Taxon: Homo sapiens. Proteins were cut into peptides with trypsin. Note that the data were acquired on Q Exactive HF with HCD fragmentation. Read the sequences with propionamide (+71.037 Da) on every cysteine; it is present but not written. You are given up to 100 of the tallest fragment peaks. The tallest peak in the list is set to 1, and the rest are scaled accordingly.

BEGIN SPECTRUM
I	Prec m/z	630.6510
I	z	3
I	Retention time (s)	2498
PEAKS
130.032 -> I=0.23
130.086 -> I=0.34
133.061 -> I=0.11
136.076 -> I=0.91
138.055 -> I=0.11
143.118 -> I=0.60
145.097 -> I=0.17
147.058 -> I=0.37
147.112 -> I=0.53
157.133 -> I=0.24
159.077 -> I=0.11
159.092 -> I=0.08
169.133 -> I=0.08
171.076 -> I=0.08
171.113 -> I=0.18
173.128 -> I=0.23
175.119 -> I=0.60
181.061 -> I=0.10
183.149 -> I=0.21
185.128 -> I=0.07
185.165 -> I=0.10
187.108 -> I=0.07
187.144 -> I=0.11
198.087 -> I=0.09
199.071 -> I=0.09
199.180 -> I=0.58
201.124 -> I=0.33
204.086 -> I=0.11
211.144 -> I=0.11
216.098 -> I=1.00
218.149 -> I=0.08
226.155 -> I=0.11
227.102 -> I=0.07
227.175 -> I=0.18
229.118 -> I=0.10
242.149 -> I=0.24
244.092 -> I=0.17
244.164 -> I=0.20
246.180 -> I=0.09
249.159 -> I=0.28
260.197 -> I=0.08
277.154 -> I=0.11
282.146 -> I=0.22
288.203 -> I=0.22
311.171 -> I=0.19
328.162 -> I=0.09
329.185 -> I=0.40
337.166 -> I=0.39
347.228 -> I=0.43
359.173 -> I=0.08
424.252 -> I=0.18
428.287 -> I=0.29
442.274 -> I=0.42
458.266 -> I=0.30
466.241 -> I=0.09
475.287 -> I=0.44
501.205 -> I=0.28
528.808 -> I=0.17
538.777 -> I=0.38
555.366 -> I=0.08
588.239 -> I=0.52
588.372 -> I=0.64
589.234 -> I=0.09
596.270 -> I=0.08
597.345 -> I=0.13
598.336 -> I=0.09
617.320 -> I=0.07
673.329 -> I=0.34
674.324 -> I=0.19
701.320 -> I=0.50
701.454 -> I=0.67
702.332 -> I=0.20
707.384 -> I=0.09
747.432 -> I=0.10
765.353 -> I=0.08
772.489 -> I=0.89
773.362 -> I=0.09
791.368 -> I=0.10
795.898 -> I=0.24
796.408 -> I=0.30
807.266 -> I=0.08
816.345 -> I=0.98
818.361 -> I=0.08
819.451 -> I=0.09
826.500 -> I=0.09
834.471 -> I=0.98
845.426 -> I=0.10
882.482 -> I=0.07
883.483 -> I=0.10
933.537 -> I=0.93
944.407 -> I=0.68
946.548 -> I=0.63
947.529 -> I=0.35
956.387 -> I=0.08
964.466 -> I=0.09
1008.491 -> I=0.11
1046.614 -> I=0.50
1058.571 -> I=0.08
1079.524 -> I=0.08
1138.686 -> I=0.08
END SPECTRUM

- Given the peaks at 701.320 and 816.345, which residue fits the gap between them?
  Delta = 115.025; match: aspartate (D) (residue mass 115.027).

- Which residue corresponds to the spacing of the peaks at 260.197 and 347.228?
  A residue mass of 87.032, that of serine (S), matches the observed gap of 87.031.

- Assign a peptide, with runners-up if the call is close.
    GN(+0.98)RGDSIDQCALIQSIK (95%)

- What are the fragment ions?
  y1-NH3 130.086, y1 147.112, y2 260.197, y3 347.228, int(CAL) 359.173, y4 475.287, b5 501.205, b6 588.239, y5 588.372, a7 673.329, b7 701.320, y6 701.454, y7 772.489, b8 816.345, b9 944.407